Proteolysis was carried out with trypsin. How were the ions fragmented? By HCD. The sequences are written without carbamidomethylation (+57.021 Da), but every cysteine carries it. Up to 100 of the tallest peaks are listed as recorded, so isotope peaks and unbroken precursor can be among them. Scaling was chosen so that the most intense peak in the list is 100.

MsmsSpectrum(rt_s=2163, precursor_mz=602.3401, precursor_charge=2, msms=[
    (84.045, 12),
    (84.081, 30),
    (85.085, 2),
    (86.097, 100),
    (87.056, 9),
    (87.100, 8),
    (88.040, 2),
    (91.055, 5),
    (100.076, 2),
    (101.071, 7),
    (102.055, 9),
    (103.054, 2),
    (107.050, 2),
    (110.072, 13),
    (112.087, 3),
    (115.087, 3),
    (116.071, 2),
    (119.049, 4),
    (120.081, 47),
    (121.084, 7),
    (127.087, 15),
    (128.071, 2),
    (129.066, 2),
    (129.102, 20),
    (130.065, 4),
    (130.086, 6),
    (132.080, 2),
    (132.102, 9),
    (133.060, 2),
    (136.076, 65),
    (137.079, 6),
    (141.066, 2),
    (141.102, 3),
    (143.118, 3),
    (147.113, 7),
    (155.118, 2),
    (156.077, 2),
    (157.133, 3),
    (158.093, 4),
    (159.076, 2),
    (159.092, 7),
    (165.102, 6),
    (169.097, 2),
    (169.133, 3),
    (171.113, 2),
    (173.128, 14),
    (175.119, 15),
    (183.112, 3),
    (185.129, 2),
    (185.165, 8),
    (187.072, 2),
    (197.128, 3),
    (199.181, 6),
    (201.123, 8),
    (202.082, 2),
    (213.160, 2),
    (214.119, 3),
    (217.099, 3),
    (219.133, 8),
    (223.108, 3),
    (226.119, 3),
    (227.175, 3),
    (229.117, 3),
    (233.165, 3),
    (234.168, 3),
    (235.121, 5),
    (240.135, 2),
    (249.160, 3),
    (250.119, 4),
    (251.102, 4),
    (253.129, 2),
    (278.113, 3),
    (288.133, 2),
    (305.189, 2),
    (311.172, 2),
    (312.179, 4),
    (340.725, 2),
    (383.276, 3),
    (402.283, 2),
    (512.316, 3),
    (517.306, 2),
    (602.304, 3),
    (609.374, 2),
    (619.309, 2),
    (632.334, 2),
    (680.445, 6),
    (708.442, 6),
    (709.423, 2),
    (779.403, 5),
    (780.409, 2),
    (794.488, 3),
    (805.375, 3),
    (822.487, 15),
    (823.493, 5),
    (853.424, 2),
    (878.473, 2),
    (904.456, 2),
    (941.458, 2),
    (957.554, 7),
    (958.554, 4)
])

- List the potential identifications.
  ILREPVNYSI, 99%

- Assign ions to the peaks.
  {"84.045": "immonium E-H2O", "86.097": "immonium L/I", "87.056": "immonium N", "87.100": "immonium L/I isotope", "102.055": "immonium E", "112.087": "immonium R-NH3", "132.102": "y1", "136.076": "immonium Y", "137.079": "immonium Y isotope", "199.181": "a2", "201.123": "y2-H2O", "219.133": "y2", "227.175": "b2", "305.189": "b5²⁺", "311.172": "int PVN", "383.276": "b3", "512.316": "b4", "609.374": "b5", "680.445": "a6", "708.442": "b6", "794.488": "a7", "822.487": "b7", "823.493": "b7 isotope"}

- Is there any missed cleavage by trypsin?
  Number missed: 1, directly after R3.

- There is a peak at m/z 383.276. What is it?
  Ion: b3. m/z: 383.276. Corresponds to the first 3 residues (ILR), charge 1+.

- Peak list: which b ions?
  b2, b3, b4, b5, b6 and b7.